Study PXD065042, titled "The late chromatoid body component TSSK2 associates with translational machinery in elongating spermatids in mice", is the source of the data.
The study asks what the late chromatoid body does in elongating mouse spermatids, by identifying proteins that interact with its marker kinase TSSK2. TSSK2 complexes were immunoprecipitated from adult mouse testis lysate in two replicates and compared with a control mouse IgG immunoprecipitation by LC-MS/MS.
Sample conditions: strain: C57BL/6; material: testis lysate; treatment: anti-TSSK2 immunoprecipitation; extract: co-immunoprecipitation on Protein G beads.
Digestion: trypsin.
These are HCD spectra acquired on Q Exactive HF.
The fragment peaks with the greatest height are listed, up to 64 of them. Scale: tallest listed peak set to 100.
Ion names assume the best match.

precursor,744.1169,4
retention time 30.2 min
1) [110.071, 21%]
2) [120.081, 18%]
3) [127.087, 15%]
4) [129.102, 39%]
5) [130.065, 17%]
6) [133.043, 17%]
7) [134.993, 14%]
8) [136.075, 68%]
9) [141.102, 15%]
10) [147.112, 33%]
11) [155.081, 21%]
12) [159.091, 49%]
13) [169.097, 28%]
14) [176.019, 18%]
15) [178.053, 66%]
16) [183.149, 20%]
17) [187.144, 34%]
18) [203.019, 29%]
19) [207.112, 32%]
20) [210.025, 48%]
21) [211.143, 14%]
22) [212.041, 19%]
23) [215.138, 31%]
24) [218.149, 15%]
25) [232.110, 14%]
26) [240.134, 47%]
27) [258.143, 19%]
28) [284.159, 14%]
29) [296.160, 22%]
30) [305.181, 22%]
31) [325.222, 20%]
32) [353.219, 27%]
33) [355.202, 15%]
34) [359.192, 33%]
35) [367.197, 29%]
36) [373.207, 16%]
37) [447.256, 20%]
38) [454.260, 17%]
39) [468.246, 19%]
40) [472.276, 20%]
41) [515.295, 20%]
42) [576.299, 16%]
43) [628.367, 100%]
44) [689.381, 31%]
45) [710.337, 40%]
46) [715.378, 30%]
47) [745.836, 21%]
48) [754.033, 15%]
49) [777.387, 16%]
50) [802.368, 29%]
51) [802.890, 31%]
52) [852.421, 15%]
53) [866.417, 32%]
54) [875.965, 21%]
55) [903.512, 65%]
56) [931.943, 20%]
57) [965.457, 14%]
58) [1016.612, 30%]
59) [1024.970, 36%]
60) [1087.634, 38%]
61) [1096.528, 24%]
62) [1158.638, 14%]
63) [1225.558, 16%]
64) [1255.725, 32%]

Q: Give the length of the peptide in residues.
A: 28 residues.

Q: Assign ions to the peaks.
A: 147.112: y1, 218.149: y2, 305.181: y3, 468.246: y4, 710.337: y6, 1096.528: y10, 1225.558: y11, 745.836: y14++, 931.943: y17++, 1024.970: y19++, 215.138: b2, 373.207: b4, 472.276: b5, 715.378: b7, 129.102: y1-H2O, 284.159: b3-H2O, 355.202: b4-H2O, 454.260: b5-H2O, 187.144: a2, 240.134: internal-SAV-H2O, 258.143: internal-SAV, 359.192: internal-TSAV, 110.071: immonium H, 133.043: immonium C(cam), 136.075: immonium Y, 159.091: immonium W

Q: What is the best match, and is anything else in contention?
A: ITSAVWGPLGEC(cam)VIAGHESGELNQYSAK (confidence 0.99)

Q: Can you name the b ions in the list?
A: b2, b4, b5 and b7.